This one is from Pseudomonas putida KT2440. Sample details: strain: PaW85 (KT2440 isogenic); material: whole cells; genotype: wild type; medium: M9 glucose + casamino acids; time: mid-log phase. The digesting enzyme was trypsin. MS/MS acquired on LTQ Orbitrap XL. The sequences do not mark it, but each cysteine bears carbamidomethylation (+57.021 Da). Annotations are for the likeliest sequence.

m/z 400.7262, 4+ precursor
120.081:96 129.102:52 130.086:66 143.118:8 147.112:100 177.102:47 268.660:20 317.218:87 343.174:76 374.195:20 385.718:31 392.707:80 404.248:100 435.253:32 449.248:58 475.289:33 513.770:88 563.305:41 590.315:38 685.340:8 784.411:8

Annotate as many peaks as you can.
147.112 → y1
317.218 → y3
404.248 → y4
475.289 → y5
590.315 → y6
784.411 → b7
392.707 → b7(2+)
449.248 → b8(2+)
563.305 → b10(2+)
129.102 → y1-H2O
130.086 → y1-NH3
685.340 → int PAHLHE

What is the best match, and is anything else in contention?
VPAHLHELLDASGLK (99%)

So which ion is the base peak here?
m/z 147.112 is y1: the last residue (K), charge 1+.